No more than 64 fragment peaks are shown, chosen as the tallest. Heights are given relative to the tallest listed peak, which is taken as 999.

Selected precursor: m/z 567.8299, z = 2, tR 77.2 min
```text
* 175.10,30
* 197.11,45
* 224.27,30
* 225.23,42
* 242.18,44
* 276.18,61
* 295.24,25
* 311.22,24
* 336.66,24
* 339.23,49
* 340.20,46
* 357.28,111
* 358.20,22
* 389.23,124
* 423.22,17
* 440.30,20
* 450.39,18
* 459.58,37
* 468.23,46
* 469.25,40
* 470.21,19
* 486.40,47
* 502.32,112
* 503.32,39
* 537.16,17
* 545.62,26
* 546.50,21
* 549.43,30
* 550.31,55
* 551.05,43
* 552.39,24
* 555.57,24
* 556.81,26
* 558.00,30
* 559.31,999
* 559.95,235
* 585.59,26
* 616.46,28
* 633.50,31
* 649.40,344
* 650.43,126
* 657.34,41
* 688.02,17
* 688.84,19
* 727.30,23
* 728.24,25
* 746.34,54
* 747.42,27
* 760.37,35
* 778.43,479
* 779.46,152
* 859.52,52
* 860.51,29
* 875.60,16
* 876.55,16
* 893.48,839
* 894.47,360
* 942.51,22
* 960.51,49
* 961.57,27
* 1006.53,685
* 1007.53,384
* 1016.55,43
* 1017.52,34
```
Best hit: KLDEFLLTR (prob. 0.99)
Mods: none; Formula: C52H87N13O15; Monoisotopic mass: 1133.6445 Da; Bonds covered: 8 of 8; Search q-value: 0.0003; Species: Pisum sativum; Stretches of unproven order: none
Fragment annotation:
y1	175.10
b2-H2O	224.27
b2-NH3	225.23
b2	242.18
y2	276.18
b3-H2O	339.23
b3	357.28
b3+i	358.20
y3	389.23
b4-H2O	468.23
b4	486.40
y4	502.32
y4+i	503.32
y5	649.40
y5+i	650.43
b6	746.34
b6+i	747.42
y6-H2O	760.37
y6	778.43
y6+i	779.46
b7	859.52
b7+i	860.51
y7	893.48
y7+i	894.47
b8-H2O	942.51
b8	960.51
b8+i	961.57
y8	1006.53
y8+i	1007.53

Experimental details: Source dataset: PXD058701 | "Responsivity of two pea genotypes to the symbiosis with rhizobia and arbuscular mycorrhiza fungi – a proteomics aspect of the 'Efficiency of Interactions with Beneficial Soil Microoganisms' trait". The sample material stems from Lathyrus oleraceus. Digestion enzyme: trypsin. MS instrument: LTQ Orbitrap | fragmentation: CID. MS2 resolution: low (0.5 m/z tolerance).